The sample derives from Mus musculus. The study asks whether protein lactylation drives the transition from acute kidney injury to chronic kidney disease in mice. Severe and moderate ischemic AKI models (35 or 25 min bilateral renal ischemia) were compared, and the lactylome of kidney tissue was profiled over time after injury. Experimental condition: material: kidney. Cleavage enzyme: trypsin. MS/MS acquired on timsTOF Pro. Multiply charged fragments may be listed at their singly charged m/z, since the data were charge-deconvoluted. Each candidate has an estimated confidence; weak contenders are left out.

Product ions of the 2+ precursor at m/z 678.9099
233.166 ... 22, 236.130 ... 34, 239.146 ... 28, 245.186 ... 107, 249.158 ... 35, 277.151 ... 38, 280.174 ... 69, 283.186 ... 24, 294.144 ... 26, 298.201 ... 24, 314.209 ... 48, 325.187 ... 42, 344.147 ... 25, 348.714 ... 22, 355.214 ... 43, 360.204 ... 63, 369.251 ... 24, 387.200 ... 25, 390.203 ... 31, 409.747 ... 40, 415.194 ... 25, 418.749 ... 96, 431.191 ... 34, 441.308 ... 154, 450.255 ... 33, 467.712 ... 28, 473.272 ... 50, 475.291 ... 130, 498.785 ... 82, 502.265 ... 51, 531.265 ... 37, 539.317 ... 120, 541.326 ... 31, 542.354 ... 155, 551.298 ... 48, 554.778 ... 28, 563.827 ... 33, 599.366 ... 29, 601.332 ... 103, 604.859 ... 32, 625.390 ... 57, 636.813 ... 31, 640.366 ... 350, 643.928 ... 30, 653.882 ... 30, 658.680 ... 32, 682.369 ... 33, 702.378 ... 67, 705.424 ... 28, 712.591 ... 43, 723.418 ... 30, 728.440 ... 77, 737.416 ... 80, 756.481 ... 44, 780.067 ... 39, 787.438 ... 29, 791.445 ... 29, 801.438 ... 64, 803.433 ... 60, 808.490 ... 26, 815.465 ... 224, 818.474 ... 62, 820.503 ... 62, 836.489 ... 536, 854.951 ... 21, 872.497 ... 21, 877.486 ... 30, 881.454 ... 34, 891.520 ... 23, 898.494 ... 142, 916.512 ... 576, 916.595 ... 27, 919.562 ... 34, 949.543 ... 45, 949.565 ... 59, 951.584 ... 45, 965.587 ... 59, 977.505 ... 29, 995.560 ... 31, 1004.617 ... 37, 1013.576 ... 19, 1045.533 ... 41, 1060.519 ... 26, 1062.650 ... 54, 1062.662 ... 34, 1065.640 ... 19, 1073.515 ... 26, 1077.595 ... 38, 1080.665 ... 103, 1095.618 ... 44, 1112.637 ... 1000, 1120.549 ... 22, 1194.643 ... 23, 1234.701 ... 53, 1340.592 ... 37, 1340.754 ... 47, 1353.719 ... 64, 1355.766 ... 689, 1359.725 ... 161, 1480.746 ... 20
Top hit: YIPQVK[+86.0368]TPVLL
P(correct): 90%
Calculated monoisotopic mass: 1355.8064 Da; Mass error: -0.9 ppm; Share of listed intensity explained: 44%; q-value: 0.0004; Observed mass: 1355.805 Da
Identified fragments: b9 (1112.637); b7 (916.512); PQVK[+86.0368]T internal (640.366); b6 (815.465); y5 (542.354); y4 (441.308); b7-H2O (898.494); PQVK[+86.0368] internal (539.317); y2 (245.186); b5 (601.332); y9 (1080.665); PQVK[+86.0368]TP internal (737.416); y9-H2O (1062.650); b4 (502.265); y6 (756.481); b9-NH3 (1095.618); PQV internal (325.187); b2 (277.151); a2 (249.158); b8-H2O (995.560); b8 (1013.576)